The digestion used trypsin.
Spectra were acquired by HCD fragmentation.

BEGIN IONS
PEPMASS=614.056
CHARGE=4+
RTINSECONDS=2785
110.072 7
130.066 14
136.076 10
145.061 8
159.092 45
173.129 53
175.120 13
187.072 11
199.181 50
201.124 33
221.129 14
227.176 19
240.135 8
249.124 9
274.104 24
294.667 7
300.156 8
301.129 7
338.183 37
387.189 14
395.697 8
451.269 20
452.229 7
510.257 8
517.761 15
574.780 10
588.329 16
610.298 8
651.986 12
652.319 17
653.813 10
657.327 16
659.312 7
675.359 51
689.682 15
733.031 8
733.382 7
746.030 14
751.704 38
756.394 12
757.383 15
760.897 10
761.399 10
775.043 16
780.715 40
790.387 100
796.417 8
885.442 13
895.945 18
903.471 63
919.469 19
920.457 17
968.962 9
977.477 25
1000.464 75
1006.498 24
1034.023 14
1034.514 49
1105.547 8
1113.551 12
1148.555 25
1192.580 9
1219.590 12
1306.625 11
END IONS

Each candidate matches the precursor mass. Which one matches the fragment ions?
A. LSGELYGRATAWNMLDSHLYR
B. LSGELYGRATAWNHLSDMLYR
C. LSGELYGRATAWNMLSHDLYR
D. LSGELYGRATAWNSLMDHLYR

Final answer: A, LSGELYGRATAWNMLDSHLYR.

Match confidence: 0.99
Assignments:
  110.072 immonium H
  136.076 immonium Y
  145.061 internal SG
  159.092 immonium W
  173.129 a2
  175.120 y1
  187.072 internal GE
  201.124 b2
  240.135 b3-H2O
  274.104 internal SGE
  294.667 y4^2
  300.156 internal GEL
  301.129 internal WN
  338.183 y2
  387.189 b4
  395.697 y6^2
  451.269 y3
  517.761 y8^2
  574.780 y9^2
  588.329 y4
  651.986 y16^3
  652.319 y16^3 M+1
  659.312 y10-NH3^2
  675.359 y5
  689.682 y17^3
  751.704 y19^3
  780.715 y20^3
  790.387 y6
  895.945 y15^2
  903.471 y7
  968.962 y16-NH3^2
  977.477 y16^2
  1034.023 y17^2
  1034.514 y8
  1148.555 y9